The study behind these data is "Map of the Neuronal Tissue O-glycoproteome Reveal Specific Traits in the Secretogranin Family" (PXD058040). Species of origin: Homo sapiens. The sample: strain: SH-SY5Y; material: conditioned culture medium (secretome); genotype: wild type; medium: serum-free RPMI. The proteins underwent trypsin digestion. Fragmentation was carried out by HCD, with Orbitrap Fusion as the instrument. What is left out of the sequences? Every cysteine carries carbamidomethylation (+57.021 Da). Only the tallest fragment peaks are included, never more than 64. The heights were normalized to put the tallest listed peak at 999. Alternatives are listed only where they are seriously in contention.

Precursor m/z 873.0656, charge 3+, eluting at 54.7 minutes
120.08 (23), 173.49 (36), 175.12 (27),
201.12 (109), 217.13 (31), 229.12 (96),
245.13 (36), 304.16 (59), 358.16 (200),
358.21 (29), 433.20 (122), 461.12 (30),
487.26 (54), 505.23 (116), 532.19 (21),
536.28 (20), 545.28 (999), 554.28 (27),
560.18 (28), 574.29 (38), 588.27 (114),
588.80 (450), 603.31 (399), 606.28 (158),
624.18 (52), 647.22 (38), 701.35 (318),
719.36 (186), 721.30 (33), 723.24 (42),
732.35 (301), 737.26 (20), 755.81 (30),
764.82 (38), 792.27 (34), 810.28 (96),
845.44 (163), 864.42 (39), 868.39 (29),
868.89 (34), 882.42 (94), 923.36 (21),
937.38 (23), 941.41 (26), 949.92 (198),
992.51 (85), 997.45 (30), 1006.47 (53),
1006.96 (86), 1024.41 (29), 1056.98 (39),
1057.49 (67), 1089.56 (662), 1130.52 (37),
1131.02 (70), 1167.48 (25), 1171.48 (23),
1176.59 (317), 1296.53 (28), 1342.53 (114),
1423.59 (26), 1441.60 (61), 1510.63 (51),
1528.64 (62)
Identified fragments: {"y9++": 545.28, "y9": 1089.56, "y10++": 588.80, "y5": 603.31, "b6-H2O": 701.35, "y10": 1176.59, "y6": 732.35, "b3": 358.16, "y16++": 949.92, "b6": 719.36, "y7": 845.44, "b5": 606.28, "y3": 433.20, "b4": 505.23, "b5-H2O": 588.27, "b11": 1342.53, "a2": 201.12, "b2": 229.12, "b7": 882.42, "y17++ iso1": 1006.96, "y8": 992.51, "y19++ iso1": 1131.02, "y18++ iso1": 1057.49, "b13": 1528.64, "b12": 1441.60, "y2": 304.16, "int. PFLE": 487.26, "y17++": 1006.47, "b13-H2O": 1510.63, "b7-H2O": 864.42, "y18++": 1056.98, "y19++": 1130.52, "int. PF": 245.13, "y15++ iso1": 868.89, "int. PF-CO": 217.13, "int. DDDD": 461.12, "b8": 997.45, "int. PFL": 358.21, "y15++": 868.39, "y1": 175.12, "y16-NH3++": 941.41, "b12-H2O": 1423.59, "F immonium": 120.08, "y9-H2O++": 536.28}
Candidate: DLEFTIYDDDDVSPFLEGLEER, probability 0.99
PTMs: none | Formula: C116H169N25O44 | Intensity explained: 90% | Organism: Homo sapiens | Residues whose order the peaks leave open: D1-L2, G18-L19